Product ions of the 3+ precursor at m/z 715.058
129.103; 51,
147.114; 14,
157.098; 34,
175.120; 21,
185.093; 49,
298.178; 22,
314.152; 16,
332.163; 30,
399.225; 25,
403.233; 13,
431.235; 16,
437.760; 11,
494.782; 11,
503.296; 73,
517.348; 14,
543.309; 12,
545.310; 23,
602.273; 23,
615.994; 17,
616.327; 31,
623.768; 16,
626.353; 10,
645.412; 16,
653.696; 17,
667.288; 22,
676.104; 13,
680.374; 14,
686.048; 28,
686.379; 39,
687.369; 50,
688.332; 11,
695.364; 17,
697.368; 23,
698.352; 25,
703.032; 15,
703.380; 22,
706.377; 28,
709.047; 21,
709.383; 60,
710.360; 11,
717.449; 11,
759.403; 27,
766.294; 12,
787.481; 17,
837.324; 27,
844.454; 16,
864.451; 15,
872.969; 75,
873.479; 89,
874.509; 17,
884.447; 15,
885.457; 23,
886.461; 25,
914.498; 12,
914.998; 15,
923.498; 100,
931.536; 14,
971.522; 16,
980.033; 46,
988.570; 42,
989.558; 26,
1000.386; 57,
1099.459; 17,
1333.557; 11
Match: SPLTGGIKESNAGGSAAQKLTR
Confidence: 0.99
Other contenders: nothing close
Mods: none | Monoisotopic mass: 2142.1393 Da | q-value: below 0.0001 | From protein: Aldehyde ferredoxin oxidoreductase (DEACI_1412, A0A8S0WN67) | Residues: 76-97 | Protein's organism: Acididesulfobacillus acetoxydans | Observed mass: 2142.152 Da
Matched peaks:
175.120 → y1
517.348 → y4
645.412 → y5
787.481 → y7
874.509 → y8
437.760 → y8²⁺
931.536 → y9
988.570 → y10
494.782 → y10²⁺
695.364 → y14²⁺
759.403 → y15²⁺
844.454 → y17²⁺
872.969 → y18²⁺
923.498 → y19²⁺
980.033 → y20²⁺
653.696 → y20³⁺
686.048 → y21³⁺
185.093 → b2
298.178 → b3
399.225 → b4
626.353 → b7
914.498 → y9-NH3
971.522 → y10-NH3
864.451 → y18-NH3²⁺
157.098 → a2
709.047 → p-H2O³⁺
709.383 → p-NH3³⁺
686.379 → y21³⁺ M+1

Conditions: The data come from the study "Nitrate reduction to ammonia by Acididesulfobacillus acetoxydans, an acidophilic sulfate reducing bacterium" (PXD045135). This one is from Acididesulfobacillus acetoxydans. Acididesulfobacillus acetoxydans, an acidophilic sulfate reducer, was grown with nitrate or sulfate as electron acceptor to find enzymes of dissimilatory nitrate reduction to ammonium. Comparative proteomics of four biological replicates per condition was performed. Experimental condition: strain: DSM 29876; material: cells; medium: anoxic basal medium with glycerol and yeast extract; time: mid-exponential phase; treatment: sulfate as electron acceptor (20 mM sulfate). Protease: trypsin. Instrument = Orbitrap Exploris 480; fragmentation = HCD.